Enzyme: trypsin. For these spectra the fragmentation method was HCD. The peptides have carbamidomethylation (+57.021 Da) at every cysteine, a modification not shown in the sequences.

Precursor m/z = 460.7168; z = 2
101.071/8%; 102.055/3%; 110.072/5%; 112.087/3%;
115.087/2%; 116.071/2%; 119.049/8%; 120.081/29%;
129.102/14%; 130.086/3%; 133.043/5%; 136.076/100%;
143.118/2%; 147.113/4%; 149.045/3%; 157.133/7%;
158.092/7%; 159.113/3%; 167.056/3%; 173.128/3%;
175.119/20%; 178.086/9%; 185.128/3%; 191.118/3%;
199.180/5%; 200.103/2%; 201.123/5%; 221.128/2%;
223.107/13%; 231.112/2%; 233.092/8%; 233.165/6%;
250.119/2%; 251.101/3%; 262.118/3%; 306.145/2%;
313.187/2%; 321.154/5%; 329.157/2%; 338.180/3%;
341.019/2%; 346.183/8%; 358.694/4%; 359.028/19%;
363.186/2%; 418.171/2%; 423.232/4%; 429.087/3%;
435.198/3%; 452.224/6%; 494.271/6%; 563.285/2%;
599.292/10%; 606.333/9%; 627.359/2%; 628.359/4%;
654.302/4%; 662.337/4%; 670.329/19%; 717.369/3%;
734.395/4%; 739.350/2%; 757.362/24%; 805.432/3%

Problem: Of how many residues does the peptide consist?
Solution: Number of residues: 7.

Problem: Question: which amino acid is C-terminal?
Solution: Arginine, i.e. R.

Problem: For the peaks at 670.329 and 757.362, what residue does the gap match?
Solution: The gap equals 87.033 and corresponds to serine (S), which has a residue mass of 87.032.

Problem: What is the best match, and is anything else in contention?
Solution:
1) YSAFNYR [0.99]

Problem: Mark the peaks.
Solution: [(136.076, "imm(Y)"), (120.081, "imm(F)"), (757.362, "y6"), (175.119, "y1"), (670.329, "y5"), (223.107, "a2"), (599.292, "y4"), (233.092, "b2-H2O"), (158.092, "y1-NH3"), (452.224, "y3"), (321.154, "y2-NH3"), (435.198, "y3-NH3"), (338.180, "y2"), (262.118, "int FN"), (251.101, "b2"), (112.087, "imm(R-NH3)"), (739.350, "y6-H2O"), (306.145, "int SAF")]
Probably co-isolated: FKDTAYCATFR (3+, m/z 460.55): y3 423.232, y4 494.271, b5 563.285, y5 654.302